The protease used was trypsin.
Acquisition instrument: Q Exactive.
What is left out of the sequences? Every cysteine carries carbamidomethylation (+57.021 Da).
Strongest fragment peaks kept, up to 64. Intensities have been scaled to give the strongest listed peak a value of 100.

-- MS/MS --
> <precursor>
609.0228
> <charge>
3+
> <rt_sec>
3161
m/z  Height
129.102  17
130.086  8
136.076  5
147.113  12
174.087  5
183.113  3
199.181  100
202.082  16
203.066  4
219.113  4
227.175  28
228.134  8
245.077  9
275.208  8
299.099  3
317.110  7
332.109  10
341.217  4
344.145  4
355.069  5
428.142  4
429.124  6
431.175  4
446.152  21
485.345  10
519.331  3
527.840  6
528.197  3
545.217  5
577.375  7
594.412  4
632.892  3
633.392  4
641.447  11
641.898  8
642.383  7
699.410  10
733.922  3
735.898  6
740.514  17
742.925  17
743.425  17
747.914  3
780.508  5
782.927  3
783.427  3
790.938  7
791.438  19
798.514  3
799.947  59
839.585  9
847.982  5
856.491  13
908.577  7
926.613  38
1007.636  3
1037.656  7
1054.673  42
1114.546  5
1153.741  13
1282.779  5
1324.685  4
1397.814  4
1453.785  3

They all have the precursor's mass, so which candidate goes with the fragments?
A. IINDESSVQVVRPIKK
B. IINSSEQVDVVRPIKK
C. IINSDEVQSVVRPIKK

C; IINSDEVQSVVRPIKK. Matches among the b and y ions: 13 for A, 13 for B and 20 for C.

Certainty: near certain
Peaks accounted for: 199.181 [a2]; 799.947 [y14 2+]; 1054.673 [y9]; 926.613 [y8]; 227.175 [b2]; 446.152 [internal NSDE]; 791.438 [y14-NH3 2+]; 743.425 [y13 2+ M+1]; 740.514 [y6]; 742.925 [y13 2+]; 129.102 [y1-H2O]; 202.082 [internal NS]; 856.491 [y15 2+]; 1153.741 [y10]; 147.113 [y1]; 641.447 [y5]; 332.109 [internal SDE]; 485.345 [y4]; 699.410 [y12 2+]; 839.585 [y7]; 245.077 [internal DE]; 275.208 [y2]; 130.086 [y1-NH3]; 641.898 [y11 2+]; 228.134 [internal IN]; 317.110 [internal NSD]; 577.375 [y10 2+]; 790.938 [y14-H2O 2+]; 1037.656 [y9-NH3]; 527.840 [y9 2+]; 1282.779 [y11]; 174.087 [internal NS-CO]; 847.982 [y15-NH3 2+]; 203.066 [internal SD]; 633.392 [y11-H2O 2+ M+1]; 344.145 [internal DEV]; 341.217 [b3]; 1397.814 [y12]; 431.175 [internal SDEV]; 733.922 [y13-H2O 2+]; 299.099 [internal NSD-H2O]; 519.331 [y9-NH3 2+]; 632.892 [y11-H2O 2+]